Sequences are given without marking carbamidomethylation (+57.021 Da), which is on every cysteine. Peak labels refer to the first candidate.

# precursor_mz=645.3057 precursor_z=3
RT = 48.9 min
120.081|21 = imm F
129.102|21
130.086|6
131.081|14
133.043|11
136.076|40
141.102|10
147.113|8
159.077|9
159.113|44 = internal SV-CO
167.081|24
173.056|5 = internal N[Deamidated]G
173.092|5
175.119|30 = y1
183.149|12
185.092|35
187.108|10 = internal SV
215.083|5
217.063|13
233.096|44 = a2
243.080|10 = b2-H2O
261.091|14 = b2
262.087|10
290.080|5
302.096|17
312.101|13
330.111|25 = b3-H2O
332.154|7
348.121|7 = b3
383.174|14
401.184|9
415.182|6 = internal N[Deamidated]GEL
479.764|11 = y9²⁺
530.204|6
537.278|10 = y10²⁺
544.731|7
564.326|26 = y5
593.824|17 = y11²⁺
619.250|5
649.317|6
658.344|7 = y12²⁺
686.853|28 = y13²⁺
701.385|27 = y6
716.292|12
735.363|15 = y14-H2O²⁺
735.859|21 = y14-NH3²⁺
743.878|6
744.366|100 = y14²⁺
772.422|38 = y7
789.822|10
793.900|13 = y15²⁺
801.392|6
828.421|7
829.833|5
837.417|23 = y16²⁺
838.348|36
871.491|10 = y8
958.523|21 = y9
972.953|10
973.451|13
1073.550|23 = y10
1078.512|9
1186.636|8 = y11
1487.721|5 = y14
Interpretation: EMSVN[Deamidated]GELDSVAHGGFKR
Est. probability: 99%
Competing matches: nothing close
Molecular formula: C81H128N24O29S
Monoisotopic mass: 1932.9000 Da
Precursor mass error: -2.4 ppm
Intensity explained: 59%
Bonds covered: 13 of 17
Protein: Inter-alpha-trypsin inhibitor heavy chain 3b, tandem duplicate 1 (LOC127372346, A0A8P4KPX1)
Organism: Dicentrarchus labrax

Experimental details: The sample was taken from Dicentrarchus labrax. Conditions of this sample: material: blood serum. Digestion enzyme: trypsin. The instrument was Orbitrap Exploris 480.